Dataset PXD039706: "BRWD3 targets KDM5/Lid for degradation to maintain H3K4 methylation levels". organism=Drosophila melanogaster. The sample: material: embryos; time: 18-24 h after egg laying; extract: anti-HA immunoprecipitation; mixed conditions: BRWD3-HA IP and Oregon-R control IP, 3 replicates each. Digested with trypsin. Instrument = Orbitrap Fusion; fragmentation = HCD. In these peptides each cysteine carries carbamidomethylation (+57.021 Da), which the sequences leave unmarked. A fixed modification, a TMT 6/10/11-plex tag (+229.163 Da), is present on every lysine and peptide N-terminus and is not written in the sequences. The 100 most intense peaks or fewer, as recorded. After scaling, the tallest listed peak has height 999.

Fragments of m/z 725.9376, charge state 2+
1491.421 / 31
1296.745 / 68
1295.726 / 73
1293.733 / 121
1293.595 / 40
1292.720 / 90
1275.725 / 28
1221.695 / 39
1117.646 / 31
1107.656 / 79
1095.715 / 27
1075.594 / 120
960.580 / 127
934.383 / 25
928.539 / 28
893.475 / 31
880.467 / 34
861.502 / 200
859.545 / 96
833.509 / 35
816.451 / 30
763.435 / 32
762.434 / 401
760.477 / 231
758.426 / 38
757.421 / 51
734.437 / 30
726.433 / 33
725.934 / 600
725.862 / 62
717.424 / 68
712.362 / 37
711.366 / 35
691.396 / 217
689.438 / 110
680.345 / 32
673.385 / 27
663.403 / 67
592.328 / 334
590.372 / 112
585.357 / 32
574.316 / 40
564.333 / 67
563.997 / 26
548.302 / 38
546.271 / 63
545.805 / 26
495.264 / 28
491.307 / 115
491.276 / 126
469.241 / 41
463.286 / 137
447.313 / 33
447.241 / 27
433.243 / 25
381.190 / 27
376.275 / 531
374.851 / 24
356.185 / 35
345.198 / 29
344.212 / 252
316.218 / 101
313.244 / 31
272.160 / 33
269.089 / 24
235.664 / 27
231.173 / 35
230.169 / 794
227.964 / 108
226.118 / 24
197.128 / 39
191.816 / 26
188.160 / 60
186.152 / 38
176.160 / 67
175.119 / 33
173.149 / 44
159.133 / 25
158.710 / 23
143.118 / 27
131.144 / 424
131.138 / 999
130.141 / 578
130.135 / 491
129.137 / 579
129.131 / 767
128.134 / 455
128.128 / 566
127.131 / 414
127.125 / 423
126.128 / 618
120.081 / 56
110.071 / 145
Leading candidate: NFTVAVVDK [99%]
PTMs: only the fixed ones; Monoisotopic mass: 1449.8597 Da; Precursor mass error: +0.6 ppm; Intensity explained: 84%; Cleavages seen: 8 of 8; Source protein: Proteasome subunit beta (Prosbeta4, Q9VJJ0); Residues: 177-185
What each peak is: [(131.138, "tag reporter"), (230.169, "intact tag"), (129.131, "tag reporter"), (126.128, "tag reporter"), (725.934, "prec^2+"), (129.137, "tag reporter"), (130.141, "tag reporter"), (128.128, "tag reporter"), (376.275, "y1"), (130.135, "tag reporter"), (128.134, "tag reporter"), (131.144, "tag reporter"), (127.125, "tag reporter"), (127.131, "tag reporter"), (762.434, "b5"), (592.328, "b3"), (344.212, "b1"), (760.477, "y5"), (691.396, "b4"), (861.502, "b6"), (463.286, "a2"), (960.580, "b7"), (491.276, "b2"), (1075.594, "b8"), (491.307, "y2"), (590.372, "y3"), (689.438, "y4"), (316.218, "a1"), (859.545, "y6"), (1107.656, "y8"), (717.424, "prec-NH3^2+"), (663.403, "a4"), (564.333, "a3"), (120.081, "imm F"), (574.316, "b3-H2O"), (833.509, "a6"), (231.173, "intact tag 13C"), (272.160, "int. TVA"), (726.433, "prec^2+ 13C"), (763.435, "b5 13C"), (734.437, "a5"), (673.385, "b4-H2O")]